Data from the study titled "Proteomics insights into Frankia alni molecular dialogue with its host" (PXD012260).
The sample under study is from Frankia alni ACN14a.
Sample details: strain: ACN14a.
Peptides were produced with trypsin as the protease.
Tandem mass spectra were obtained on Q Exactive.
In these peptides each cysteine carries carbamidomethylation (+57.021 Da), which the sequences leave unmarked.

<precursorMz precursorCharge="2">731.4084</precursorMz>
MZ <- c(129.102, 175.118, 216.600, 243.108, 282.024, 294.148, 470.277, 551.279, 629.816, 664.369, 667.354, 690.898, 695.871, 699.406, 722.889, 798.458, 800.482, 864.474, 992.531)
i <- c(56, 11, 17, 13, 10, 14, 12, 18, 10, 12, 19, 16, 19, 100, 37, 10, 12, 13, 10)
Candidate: KNQVQTVIKEM[+15.9949]K, high
Calculated monoisotopic mass: 1460.8021 Da; Bond coverage: 6 of 11; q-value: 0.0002; Protein: Translation initiation factor IF-3 (infC, Q0RF98); Measured neutral mass: 1460.802 Da
Annotated peaks: {"129.102": "y1-H2O+", "294.148": "y2+", "470.277": "b4+", "551.279": "y4+", "664.369": "y5+", "667.354": "y11++", "699.406": "p-CH4SO++", "722.889": "p-NH3++", "798.458": "b7+", "800.482": "y7-CH4SO+", "864.474": "y7+", "992.531": "y8+"}